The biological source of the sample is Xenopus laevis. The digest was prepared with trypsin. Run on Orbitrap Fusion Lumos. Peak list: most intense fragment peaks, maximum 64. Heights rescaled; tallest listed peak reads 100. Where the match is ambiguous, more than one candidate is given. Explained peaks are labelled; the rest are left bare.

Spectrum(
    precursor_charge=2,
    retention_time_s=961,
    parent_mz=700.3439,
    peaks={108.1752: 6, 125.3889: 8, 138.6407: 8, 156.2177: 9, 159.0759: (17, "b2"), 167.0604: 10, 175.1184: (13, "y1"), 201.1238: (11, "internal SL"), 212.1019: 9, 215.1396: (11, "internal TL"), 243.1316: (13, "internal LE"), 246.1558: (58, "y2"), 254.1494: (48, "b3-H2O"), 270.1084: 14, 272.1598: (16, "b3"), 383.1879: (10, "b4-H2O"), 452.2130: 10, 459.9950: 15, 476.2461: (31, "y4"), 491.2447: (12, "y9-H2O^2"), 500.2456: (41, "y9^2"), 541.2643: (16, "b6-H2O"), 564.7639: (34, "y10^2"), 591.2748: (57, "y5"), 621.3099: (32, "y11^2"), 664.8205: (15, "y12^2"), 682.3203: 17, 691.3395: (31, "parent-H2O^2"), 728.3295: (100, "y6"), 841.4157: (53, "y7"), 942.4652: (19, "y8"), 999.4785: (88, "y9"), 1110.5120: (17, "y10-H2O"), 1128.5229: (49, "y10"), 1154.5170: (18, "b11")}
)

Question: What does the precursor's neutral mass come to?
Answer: With 1.00728 as the proton mass, (m/z − 1.00728) × 2 = 1398.673 Da.

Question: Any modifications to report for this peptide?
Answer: Negative.

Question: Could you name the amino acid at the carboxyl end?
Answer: R, arginine.

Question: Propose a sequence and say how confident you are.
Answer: ASLEGTLHDTEAR, probability 0.99

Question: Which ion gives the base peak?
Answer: The signal at m/z 728.3295 is annotated y6: the last 6 residues (HDTEAR), charge 1+.

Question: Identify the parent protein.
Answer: Keratin, type I cytoskeletal 18-A (krt18-a, P08802), residues 316 to 328 (not unique: other genes encoding it, 3).

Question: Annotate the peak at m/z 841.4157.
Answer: The ion observed at m/z 841.4157 is y7. It represents the last 7 residues (LHDTEAR), charge 1+.

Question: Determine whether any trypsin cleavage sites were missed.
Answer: No.